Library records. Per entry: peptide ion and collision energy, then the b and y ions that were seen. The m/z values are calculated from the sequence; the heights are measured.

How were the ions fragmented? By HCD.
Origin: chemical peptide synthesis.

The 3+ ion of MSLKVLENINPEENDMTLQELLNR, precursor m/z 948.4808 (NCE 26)
851.409,1.000 y14^2+
772.431,0.822 y6
986.563,0.763 y8
1142.624,0.706 b10
885.515,0.677 y7
644.373,0.629 y5
402.246,0.628 y3
289.162,0.589 y2
1117.603,0.422 y9
1346.673,0.416 y11
1028.581,0.392 b9
515.330,0.364 y4
915.497,0.359 b8
175.119,0.290 y1
559.327,0.272 b5
801.454,0.241 b7
672.411,0.229 b6
1232.630,0.228 y10
908.431,0.172 y15^2+
1368.719,0.168 b12
1192.592,0.132 y20^2+
219.080,0.127 b2
458.252,0.126 b8^2+
684.863,0.110 b12^2+
863.919,0.104 b15^2+
571.816,0.079 b10^2+

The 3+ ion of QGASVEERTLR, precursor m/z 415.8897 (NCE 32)
495.272,1.000 y8^2+
337.701,0.563 y5^2+
402.222,0.545 y6^2+
451.756,0.475 y7^2+
559.302,0.369 y10^2+
530.791,0.342 y9^2+
175.119,0.188 y1
273.180,0.154 y4^2+
389.251,0.072 y3
288.203,0.032 y2
536.275,0.026 b10^2+
186.087,0.021 b2
803.437,0.010 y6
257.124,0.008 b3
674.394,0.006 y5

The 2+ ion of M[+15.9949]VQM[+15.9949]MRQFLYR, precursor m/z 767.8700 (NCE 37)
175.119,1.000 y1
726.393,0.238 y5
598.335,0.227 y4
338.182,0.186 y2
507.271,0.171 y7^2+
247.111,0.134 b2
451.266,0.111 y3
375.170,0.108 b3

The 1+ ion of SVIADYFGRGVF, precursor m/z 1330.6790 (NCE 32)
845.430,1.000 y7
1009.510,0.167 b9
486.256,0.133 b5
300.192,0.069 b3
1165.600,0.067 b11
1066.532,0.062 b10
187.108,0.058 b2
649.319,0.049 b6
960.457,0.046 y8
371.229,0.044 b4
682.367,0.044 y6
478.277,0.037 y4
535.299,0.037 y5
1031.495,0.025 y9
1144.579,0.018 y10

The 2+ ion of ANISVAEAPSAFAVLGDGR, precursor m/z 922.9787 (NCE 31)
1089.569,1.000 y11
1360.686,0.447 y14
1160.606,0.357 y12
186.087,0.255 b2
1289.648,0.246 y13
232.140,0.245 y2
1546.786,0.094 y16
1459.754,0.087 y15
299.171,0.084 b3
517.273,0.080 y5
404.189,0.067 y4
386.203,0.066 b4
834.447,0.053 y8
685.352,0.053 b7
687.378,0.050 y7
556.309,0.039 b6
992.516,0.038 y10
616.341,0.033 y6
905.484,0.031 y9
756.389,0.031 b8
485.272,0.027 b5
545.288,0.023 y11^2+
175.119,0.023 y1
347.167,0.015 y3

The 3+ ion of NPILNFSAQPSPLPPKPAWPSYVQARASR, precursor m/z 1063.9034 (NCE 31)
325.187,1.000 b3
1103.100,0.919 y20^2+
905.989,0.692 y16^2+
1320.681,0.507 y11
744.889,0.498 y13^2+
567.804,0.431 y10^2+
212.103,0.402 b2
438.271,0.291 b4
1246.164,0.285 y23^2+
1376.719,0.230 y25^2+
1011.058,0.188 y18^2+
552.314,0.169 b5
699.382,0.162 b6
1433.262,0.157 y26^2+
857.452,0.152 b8
857.463,0.152 y15^2+
1319.698,0.151 y24^2+
175.119,0.118 y1
1167.129,0.104 y21^2+
1489.804,0.097 y27^2+
660.844,0.080 y11^2+
1134.601,0.071 y10
985.510,0.062 b9
1488.771,0.060 y13
333.188,0.057 y3
950.517,0.048 y8
696.363,0.046 y12^2+
475.762,0.042 y8^2+
808.936,0.037 y14^2+
262.151,0.035 y2
1054.574,0.035 y19^2+
1037.549,0.034 y9
1202.128,0.031 b22^2+

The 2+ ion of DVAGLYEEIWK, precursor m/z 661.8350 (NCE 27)
867.425,1.000 y6
215.103,0.876 b2
1108.567,0.869 y9
1037.530,0.735 y8
343.161,0.405 b4
704.361,0.298 y5
286.140,0.269 b3
333.192,0.248 y2
980.509,0.204 y7
147.113,0.169 y1
456.245,0.146 b5
575.319,0.130 y4
554.787,0.115 y9^2+
446.276,0.088 y3
490.758,0.086 y7^2+
619.309,0.023 b6
990.478,0.019 b9
877.394,0.019 b8
434.216,0.015 y6^2+
519.269,0.013 y8^2+
1176.557,0.006 b10
604.322,0.006 y10^2+

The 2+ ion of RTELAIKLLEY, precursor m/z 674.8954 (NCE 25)
684.404,1.000 b6
584.358,0.632 b10^2+
519.837,0.468 b9^2+
463.295,0.465 b8^2+
812.499,0.395 b7
925.583,0.262 b8
1038.667,0.185 b9
571.320,0.161 b5
665.387,0.138 y5
311.124,0.119 y2
424.208,0.115 y3
500.283,0.078 b4
537.292,0.052 y4
387.199,0.042 b3
182.081,0.038 y1
778.471,0.031 y6
406.753,0.024 b7^2+
962.592,0.016 y8
258.156,0.011 b2